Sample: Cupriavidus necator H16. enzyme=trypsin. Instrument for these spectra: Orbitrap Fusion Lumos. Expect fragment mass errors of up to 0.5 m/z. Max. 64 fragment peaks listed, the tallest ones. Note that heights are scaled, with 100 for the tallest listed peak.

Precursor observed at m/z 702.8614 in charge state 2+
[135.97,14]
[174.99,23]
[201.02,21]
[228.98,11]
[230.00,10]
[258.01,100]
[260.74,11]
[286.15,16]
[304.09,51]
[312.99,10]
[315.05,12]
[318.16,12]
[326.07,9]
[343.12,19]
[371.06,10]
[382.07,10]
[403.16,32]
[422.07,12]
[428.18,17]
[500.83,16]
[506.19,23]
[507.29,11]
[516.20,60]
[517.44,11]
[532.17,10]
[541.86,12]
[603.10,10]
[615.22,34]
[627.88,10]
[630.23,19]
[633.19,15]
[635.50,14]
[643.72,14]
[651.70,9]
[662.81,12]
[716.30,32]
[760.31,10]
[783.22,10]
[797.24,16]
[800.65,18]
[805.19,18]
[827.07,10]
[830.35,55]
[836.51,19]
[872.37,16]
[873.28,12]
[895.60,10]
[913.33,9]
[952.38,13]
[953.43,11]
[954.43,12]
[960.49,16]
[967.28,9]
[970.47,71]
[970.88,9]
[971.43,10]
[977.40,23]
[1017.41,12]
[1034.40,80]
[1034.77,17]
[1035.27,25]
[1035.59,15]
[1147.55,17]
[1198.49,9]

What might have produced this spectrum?
1. AADLGM(ox)NTVLVER - very high, 99%

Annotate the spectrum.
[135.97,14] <?>
[174.99,23] <y(1)>
[201.02,21] <?>
[228.98,11] <?>
[230.00,10] <?>
[258.01,100] <b(3)>
[260.74,11] <?>
[286.15,16] <?>
[304.09,51] <y(2)>
[312.99,10] <?>
[315.05,12] <?>
[318.16,12] <?>
[326.07,9] <?>
[343.12,19] <a(4)>
[371.06,10] <b(4)>
[382.07,10] <?>
[403.16,32] <y(3)>
[422.07,12] <?>
[428.18,17] <b(5)>
[500.83,16] <?>
[506.19,23] <?>
[507.29,11] <?>
[516.20,60] <y(4)>
[517.44,11] <?>
[532.17,10] <?>
[541.86,12] <?>
[603.10,10] <?>
[615.22,34] <y(5)>
[627.88,10] <?>
[630.23,19] <?>
[633.19,15] <?>
[635.50,14] <?>
[643.72,14] <?>
[651.70,9] <?>
[662.81,12] <?>
[716.30,32] <y(6)>
[760.31,10] <?>
[783.22,10] <?>
[797.24,16] <?>
[800.65,18] <?>
[805.19,18] <?>
[827.07,10] <?>
[830.35,55] <y(7)>
[836.51,19] <?>
[872.37,16] <b(9)-NH3>
[873.28,12] <?>
[895.60,10] <?>
[913.33,9] <?>
[952.38,13] <?>
[953.43,11] <?>
[954.43,12] <?>
[960.49,16] <?>
[967.28,9] <?>
[970.47,71] <?>
[970.88,9] <?>
[971.43,10] <?>
[977.40,23] <y(8)>
[1017.41,12] <y(9)-NH3>
[1034.40,80] <y(9)>
[1034.77,17] <?>
[1035.27,25] <?>
[1035.59,15] <?>
[1147.55,17] <y(10)>
[1198.49,9] <?>

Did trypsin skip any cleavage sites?
No.